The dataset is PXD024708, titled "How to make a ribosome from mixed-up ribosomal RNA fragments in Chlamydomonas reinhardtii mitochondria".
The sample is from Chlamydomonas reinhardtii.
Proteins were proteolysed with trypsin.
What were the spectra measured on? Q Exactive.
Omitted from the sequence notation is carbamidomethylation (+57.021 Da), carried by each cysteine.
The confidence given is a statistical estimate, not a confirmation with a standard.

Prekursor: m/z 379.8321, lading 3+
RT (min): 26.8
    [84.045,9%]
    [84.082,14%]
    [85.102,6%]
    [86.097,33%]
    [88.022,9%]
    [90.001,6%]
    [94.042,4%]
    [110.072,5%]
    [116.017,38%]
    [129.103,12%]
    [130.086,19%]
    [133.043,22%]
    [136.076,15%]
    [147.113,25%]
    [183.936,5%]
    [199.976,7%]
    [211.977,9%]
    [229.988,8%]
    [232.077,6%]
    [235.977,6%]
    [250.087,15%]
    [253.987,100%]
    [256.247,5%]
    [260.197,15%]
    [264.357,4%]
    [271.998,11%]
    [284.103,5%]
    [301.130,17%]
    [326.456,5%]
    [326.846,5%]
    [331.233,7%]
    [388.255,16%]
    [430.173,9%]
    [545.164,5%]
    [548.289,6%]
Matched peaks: 147.113: y1; 260.197: y2; 331.233: y3; 388.255: y4; 548.289: y5; 301.130: b2; 430.173: b3; 129.103: y1-H2O; 130.086: y1-NH3; 84.045: immonium E-H2O; 84.082: immonium K-NH3; 86.097: immonium L/I; 110.072: immonium H; 133.043: immonium C(cam); 136.076: immonium Y
Ranking:
#1 YHECCGALK (0.99)
Calculated monoisotopic mass: 1136.4743 Da; Precursor error: +0.1 ppm; Intensity explained: 46%; Backbone bonds with an ion: 7 of 8; Protein: Uncharacterized protein (CHLRE_12g521050v5, A0A2K3D424); Position in protein: 260-268; Organism: Chlamydomonas reinhardtii; Order not shown by the fragments: Y1-H2